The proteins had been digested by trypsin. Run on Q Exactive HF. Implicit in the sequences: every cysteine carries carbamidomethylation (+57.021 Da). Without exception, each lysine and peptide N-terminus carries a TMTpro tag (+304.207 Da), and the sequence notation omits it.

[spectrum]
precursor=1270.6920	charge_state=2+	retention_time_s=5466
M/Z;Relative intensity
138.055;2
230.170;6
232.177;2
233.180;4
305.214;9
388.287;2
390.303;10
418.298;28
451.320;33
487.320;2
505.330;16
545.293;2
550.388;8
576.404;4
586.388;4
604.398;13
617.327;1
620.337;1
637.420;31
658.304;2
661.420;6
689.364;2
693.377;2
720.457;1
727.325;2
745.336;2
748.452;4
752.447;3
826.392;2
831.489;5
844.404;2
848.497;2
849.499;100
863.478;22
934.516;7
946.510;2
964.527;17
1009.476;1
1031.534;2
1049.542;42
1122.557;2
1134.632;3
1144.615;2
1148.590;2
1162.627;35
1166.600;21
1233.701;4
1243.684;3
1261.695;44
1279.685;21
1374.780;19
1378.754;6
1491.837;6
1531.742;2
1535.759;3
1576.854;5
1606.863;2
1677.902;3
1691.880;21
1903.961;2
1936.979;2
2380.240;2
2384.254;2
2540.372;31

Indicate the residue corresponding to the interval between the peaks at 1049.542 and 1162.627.
Measured gap 113.085 versus residue mass 113.084: a match to leucine or isoleucine (L/I).

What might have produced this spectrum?
ISVGSDADLVIW[Oxidation]DPDSVK [probable]

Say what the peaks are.
intact tag 305.214
a1 390.303
b1 418.298
y1 451.320
b2-H2O 487.320
b2 505.330
y2 550.388
a3 576.404
b3-H2O 586.388
b3 604.398
y3 637.420
b4 661.420
a5 720.457
b5 748.452
y4 752.447
y5-H2O 831.489
y5 849.499
b6 863.478
b7 934.516
y6-H2O 946.510
y6 964.527
b8-H2O 1031.534
b8 1049.542
a9 1134.632
b9-H2O 1144.615
y7-H2O 1148.590
b9 1162.627
y7 1166.600
a10 1233.701
b10-H2O 1243.684
b10 1261.695
y8 1279.685
b11 1374.780
y9 1378.754
y10 1491.837
b12 1576.854
y11 1606.863
y12 1677.902
b13 1691.880
b15 1903.961
y15 1936.979
precursor 2540.372

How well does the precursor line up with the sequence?
theoretical_mz=1270.6906; error=+1.1 ppm.

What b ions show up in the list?
b1, b2, b3, b4, b5, b6, b7, b8, b9, b10, b11, b12, b13 and b15.

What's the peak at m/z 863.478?
m/z 863.478, ion b6, the first 6 residues (ISVGSD), charge 1+.